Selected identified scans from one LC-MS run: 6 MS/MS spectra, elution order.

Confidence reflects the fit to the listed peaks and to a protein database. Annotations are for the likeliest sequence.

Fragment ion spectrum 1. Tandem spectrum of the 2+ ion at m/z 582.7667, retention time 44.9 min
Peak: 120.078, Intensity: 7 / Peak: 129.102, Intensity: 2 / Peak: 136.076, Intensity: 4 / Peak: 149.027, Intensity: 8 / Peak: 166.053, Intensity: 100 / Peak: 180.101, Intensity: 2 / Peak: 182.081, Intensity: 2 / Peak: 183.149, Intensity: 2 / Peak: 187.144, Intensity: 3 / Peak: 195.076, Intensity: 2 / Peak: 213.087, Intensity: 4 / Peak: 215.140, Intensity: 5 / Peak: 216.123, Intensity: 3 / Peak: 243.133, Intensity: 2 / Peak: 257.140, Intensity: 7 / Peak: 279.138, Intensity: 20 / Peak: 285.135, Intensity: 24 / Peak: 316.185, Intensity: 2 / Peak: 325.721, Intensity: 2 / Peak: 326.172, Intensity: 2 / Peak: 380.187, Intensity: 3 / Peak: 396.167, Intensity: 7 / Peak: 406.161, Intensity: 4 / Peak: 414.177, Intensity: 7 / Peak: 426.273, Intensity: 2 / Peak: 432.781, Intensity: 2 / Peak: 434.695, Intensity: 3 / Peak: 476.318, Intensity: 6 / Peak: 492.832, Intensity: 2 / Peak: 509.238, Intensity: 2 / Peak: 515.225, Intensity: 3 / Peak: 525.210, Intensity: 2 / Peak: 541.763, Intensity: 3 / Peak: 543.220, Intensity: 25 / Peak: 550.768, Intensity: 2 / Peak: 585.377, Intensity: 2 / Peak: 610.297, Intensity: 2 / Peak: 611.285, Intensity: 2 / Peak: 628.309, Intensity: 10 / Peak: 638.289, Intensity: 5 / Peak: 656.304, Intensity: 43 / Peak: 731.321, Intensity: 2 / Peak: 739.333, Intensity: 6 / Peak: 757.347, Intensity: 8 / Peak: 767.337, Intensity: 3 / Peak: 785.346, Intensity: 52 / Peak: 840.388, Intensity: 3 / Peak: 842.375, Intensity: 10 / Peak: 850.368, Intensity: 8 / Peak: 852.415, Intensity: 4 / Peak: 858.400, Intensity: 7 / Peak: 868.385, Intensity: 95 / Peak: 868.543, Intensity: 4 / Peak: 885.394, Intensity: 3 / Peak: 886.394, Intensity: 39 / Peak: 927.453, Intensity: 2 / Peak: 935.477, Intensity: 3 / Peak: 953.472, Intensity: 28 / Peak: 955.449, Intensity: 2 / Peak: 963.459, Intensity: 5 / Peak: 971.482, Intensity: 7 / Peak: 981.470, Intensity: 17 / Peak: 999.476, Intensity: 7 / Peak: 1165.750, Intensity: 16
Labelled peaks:
y1: 166.05
y2: 279.14
y3: 380.19
b2: 285.14
b3: 414.18
b4: 543.22
b5: 656.30
b6: 785.35
b7: 886.39
b8: 999.48
y2-CH4SO: 215.14
y3-CH4SO: 316.19
b3-H2O: 396.17
b4-H2O: 525.21
b5-H2O: 638.29
b6-H2O: 767.34
b7-H2O: 868.39
b7-H2O 2+: 434.70
b8-H2O: 981.47
a2: 257.14
a4: 515.23
a5: 628.31
a6: 757.35
a7: 858.40
a8: 971.48
precursor-CH4SO 2+: 550.77
EL internal: 243.13
FEE internal: 406.16
Suggested sequence: HFEELETIM[+15.9949] - 0.99
PTMs: oxidation on M9
Order not fixed by the main ion series: H1-F2

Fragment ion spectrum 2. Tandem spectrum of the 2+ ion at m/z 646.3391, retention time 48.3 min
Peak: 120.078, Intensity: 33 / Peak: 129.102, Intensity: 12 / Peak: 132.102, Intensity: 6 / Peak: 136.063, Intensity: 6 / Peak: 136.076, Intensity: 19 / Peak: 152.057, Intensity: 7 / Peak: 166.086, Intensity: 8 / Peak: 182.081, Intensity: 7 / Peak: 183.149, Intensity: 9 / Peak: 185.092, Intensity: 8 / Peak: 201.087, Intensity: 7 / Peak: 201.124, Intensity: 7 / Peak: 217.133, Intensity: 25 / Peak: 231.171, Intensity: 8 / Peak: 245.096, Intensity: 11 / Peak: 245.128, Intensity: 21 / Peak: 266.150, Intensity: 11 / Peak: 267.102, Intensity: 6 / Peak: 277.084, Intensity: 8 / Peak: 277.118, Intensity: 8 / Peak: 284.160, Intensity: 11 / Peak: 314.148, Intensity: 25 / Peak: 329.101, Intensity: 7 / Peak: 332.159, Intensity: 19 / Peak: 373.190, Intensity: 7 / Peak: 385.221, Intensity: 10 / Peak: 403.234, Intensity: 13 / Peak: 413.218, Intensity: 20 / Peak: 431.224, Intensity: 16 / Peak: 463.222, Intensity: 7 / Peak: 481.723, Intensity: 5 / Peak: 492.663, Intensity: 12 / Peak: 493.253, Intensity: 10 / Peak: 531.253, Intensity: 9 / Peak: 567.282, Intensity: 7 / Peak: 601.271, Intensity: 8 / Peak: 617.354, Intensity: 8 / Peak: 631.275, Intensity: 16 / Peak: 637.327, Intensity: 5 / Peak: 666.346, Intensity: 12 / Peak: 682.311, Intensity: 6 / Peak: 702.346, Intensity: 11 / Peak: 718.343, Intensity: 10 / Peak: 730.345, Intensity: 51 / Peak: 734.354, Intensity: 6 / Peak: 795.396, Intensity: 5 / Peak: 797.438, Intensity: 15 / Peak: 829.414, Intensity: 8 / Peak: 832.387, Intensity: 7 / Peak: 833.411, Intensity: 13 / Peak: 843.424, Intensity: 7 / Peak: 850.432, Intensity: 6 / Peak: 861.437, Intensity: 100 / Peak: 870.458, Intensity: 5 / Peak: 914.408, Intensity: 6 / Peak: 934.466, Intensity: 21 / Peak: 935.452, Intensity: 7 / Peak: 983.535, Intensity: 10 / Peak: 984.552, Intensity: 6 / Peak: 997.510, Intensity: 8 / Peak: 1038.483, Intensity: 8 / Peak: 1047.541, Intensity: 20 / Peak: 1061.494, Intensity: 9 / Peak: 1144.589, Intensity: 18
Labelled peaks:
y1: 132.10
y2: 231.17
y5: 617.35
y7: 861.44
y9: 1047.54
y10: 1144.59
b2: 245.13
b3: 332.16
b4: 431.22
b9: 1061.49
b9 2+: 531.25
y7-CH4SO: 797.44
y7-H2O: 843.42
y9-CH4SO: 983.54
b3-H2O: 314.15
b4-H2O: 413.22
a2: 217.13
a4: 403.23
precursor-H2O 2+: 637.33
PS internal: 185.09
PM[+15.9949] internal: 245.10
PSV-H2O internal: 266.15
PSV internal: 284.16
PM[+15.9949]K internal: 373.19
PM[+15.9949]KEE internal: 631.28
PM[+15.9949]KEEV internal: 730.35
immonium F: 120.08
Suggested sequence: FPSVPM[+15.9949]KEEVL - 0.99
PTMs: oxidation on M6
Order not fixed by the main ion series: P5-M6, K7-E9

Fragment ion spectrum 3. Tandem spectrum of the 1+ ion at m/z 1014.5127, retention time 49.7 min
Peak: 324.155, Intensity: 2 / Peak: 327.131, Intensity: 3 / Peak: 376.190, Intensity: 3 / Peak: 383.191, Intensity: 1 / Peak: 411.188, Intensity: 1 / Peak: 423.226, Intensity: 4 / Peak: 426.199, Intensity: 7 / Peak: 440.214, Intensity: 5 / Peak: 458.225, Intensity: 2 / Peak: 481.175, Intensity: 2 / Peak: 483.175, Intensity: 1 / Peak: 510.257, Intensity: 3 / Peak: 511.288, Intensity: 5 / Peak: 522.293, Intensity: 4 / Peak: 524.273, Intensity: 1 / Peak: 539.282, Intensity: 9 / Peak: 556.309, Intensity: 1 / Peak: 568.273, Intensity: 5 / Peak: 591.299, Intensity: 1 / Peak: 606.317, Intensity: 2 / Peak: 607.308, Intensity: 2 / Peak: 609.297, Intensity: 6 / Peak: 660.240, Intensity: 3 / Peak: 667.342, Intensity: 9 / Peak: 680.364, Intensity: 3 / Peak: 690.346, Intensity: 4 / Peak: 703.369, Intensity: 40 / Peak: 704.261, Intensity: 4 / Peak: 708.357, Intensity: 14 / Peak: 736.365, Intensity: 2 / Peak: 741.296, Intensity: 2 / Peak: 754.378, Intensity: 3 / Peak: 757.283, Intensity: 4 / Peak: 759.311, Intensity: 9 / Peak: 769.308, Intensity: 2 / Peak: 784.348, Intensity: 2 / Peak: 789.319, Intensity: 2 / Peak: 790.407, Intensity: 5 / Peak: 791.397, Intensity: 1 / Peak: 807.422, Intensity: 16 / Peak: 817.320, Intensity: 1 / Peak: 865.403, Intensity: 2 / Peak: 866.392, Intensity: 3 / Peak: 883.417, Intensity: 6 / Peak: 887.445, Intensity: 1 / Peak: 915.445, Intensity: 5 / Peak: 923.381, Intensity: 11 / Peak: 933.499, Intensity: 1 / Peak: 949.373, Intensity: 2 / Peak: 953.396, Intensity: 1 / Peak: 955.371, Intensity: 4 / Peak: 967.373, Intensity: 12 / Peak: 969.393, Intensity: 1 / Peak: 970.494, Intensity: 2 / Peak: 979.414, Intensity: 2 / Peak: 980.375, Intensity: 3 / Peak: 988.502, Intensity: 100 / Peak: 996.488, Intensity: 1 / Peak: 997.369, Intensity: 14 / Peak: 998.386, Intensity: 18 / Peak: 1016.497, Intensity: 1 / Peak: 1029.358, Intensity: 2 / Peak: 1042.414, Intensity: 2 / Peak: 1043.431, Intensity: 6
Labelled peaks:
y8: 915.45
b4: 426.20
b5: 539.28
b6: 667.34
b7: 754.38
b8: 883.42
y4-H2O: 458.23
b7-H2O: 736.37
b8-H2O: 865.40
b8-NH3: 866.39
a5: 511.29
Suggested sequence: VPNDIQSEL - 0.90
PTMs: none
Order not fixed by the main ion series: P2-D4

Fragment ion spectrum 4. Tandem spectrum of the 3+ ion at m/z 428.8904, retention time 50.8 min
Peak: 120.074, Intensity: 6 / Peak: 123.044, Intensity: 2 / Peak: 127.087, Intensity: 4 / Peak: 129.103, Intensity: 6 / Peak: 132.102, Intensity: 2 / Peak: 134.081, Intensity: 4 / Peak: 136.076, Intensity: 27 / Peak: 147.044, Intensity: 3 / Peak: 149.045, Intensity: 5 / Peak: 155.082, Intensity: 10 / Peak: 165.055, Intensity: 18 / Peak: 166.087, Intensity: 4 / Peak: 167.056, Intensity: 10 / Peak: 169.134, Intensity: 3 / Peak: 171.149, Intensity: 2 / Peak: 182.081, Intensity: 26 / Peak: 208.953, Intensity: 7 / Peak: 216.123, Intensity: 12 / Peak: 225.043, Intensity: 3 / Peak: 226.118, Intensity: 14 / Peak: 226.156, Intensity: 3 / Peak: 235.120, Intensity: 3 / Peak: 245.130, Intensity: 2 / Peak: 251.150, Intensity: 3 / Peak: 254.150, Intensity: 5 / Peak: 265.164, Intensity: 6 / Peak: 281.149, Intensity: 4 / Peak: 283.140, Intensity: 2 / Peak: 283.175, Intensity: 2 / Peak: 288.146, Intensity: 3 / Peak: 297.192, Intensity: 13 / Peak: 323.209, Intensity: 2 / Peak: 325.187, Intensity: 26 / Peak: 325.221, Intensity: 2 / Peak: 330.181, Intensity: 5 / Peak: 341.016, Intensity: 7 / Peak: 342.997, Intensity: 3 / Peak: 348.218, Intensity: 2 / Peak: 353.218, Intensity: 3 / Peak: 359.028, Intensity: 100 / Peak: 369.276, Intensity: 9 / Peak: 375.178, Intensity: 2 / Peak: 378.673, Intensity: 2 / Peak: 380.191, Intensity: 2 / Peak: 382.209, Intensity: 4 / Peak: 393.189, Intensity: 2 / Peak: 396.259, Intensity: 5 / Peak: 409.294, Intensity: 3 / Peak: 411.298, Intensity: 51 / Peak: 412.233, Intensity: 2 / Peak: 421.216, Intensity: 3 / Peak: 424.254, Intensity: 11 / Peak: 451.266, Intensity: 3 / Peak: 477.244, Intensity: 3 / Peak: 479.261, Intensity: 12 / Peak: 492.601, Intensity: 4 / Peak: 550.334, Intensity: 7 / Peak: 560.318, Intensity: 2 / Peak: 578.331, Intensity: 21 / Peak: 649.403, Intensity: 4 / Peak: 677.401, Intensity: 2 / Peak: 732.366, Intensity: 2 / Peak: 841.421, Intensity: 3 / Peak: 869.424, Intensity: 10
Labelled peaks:
y1: 166.09
y4 2+: 265.16
b2: 235.12
b4: 393.19
b7 2+: 378.67
b8: 869.42
b3-H2O: 288.15
b4-H2O: 375.18
Suggested sequence: HPASHPELHLF - 0.90
PTMs: none
Order not fixed by the main ion series: H1-P2, A3-S4, H5-E7, H9-L10

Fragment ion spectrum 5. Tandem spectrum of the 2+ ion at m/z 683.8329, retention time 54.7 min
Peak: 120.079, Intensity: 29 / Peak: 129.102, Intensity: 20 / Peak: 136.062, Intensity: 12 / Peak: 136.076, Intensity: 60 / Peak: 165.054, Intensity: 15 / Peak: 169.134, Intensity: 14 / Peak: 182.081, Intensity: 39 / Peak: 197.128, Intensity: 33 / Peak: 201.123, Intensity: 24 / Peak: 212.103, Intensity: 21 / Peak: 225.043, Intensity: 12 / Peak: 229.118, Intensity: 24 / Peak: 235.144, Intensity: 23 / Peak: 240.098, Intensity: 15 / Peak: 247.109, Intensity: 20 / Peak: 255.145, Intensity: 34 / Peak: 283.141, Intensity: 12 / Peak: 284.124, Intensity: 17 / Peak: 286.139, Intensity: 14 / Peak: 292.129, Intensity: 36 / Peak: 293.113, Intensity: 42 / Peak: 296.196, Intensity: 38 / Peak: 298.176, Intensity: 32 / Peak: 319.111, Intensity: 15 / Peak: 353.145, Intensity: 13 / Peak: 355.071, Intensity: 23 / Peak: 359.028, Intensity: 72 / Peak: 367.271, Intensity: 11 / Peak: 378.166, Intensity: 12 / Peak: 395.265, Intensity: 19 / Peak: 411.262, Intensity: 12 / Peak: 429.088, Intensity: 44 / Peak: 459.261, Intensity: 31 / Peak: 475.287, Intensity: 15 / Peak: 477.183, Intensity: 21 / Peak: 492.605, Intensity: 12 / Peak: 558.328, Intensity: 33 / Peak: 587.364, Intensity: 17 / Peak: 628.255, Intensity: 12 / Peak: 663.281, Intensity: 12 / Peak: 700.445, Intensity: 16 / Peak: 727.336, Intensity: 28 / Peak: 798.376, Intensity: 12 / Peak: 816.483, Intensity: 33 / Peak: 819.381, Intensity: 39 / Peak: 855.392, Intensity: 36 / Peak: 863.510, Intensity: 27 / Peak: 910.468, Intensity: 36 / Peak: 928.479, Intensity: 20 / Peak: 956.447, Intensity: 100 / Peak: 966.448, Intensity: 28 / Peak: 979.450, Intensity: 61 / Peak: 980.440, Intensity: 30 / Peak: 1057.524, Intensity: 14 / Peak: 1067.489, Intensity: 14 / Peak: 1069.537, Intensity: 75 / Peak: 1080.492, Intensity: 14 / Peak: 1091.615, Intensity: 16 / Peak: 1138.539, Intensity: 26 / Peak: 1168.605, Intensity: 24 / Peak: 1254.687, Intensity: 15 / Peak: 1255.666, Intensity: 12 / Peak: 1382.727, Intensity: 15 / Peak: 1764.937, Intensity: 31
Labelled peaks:
y1: 182.08
b2: 197.13
b3: 296.20
b4: 395.27
b5: 558.33
b9: 928.48
b10: 1057.52
y2-H2O: 292.13
y2-NH3: 293.11
b9-H2O: 910.47
a2: 169.13
a4: 367.27
PVVY internal: 459.26
PDGTEQ internal: 628.26
immonium Y: 136.08
Suggested sequence: VPVVYPDGTEQY - 0.99
PTMs: none
Order not fixed by the main ion series: V1-P2, P6-T9

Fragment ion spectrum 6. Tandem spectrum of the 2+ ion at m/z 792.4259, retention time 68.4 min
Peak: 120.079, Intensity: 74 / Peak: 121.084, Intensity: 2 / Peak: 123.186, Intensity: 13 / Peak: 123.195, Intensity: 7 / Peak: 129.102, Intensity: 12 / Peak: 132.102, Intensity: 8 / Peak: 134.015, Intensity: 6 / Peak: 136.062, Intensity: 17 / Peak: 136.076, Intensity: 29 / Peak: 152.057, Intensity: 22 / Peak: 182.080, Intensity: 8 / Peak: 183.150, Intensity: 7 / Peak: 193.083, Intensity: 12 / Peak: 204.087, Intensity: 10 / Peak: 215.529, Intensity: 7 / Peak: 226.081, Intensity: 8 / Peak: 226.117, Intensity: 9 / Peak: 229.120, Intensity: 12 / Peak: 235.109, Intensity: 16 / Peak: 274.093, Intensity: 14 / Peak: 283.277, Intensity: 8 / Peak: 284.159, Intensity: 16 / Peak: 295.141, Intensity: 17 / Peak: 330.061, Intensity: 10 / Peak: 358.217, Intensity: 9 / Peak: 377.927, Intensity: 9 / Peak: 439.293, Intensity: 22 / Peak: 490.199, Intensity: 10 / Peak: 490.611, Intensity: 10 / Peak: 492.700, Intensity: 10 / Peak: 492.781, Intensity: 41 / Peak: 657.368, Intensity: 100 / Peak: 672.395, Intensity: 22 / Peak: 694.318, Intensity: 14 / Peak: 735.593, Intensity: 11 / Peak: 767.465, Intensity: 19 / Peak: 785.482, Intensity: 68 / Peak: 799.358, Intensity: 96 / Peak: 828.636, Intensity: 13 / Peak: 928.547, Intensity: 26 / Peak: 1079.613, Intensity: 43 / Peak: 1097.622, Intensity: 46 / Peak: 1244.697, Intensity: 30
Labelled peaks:
y2: 193.08
y8: 799.36
b6: 672.40
b7: 785.48
b11: 1097.62
b12: 1244.70
b7-H2O: 767.47
b11-H2O: 1079.61
PGA internal: 226.12
SF internal: 235.11
immonium F: 120.08
Suggested sequence: KETVTILPGASFFSS - 0.90
PTMs: none
Order not fixed by the main ion series: K1-I6, P8-S11

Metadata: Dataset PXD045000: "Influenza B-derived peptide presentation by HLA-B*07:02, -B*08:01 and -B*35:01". The sample material stems from Homo sapiens. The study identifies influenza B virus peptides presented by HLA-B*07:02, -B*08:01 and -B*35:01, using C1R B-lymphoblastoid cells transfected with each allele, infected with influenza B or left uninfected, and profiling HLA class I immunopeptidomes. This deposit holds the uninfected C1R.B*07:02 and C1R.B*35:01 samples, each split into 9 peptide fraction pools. The sample: strain: C1R.B*35:01; material: B-lymphoblastoid cells; genotype: transfected with HLA-B*35:01; treatment: uninfected; extract: HLA class I peptides immunopurified with W6/32 antibody; fraction: pool 5. No enzymatic digestion preceded the measurement of these peptides. Data were collected on Q Exactive.